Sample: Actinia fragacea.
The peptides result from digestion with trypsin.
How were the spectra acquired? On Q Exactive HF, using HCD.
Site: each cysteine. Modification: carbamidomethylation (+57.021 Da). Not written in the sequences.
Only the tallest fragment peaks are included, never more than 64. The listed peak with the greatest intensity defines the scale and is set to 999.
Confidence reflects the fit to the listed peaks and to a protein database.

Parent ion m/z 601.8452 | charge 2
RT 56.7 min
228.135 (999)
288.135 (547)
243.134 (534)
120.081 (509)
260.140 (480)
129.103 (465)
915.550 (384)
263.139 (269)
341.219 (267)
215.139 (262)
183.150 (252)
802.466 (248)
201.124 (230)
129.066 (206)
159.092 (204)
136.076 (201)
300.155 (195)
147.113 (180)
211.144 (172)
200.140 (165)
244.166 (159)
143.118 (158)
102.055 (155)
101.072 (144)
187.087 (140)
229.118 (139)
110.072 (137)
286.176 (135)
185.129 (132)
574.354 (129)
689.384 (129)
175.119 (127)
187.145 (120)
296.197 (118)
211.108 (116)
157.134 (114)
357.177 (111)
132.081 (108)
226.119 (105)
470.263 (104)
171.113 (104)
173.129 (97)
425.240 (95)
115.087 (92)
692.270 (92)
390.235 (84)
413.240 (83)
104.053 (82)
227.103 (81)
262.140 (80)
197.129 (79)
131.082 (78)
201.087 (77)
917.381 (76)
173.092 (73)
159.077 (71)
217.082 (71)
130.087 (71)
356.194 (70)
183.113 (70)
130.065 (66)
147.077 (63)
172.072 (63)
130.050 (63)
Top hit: TWLLDALKDK (near certain, 99%)
PTMs: none | Molecular formula: C56H91N13O16 | Monoisotopic mass: 1201.6707 Da | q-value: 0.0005 | Source protein: Glucose-6-phosphate isomerase (LOC116289815, A0A6P8HIW4)
Peaks accounted for: 288.14 -> b2; 260.14 -> a2; 129.10 -> y1-18; 915.55 -> y8; 802.47 -> y7; 159.09 -> Imm-W; 300.16 -> int LDA; 147.11 -> y1; 574.35 -> y5; 689.38 -> y6; 390.24 -> y3; 413.24 -> int LLDA; 262.14 -> y2; 130.09 -> y1-17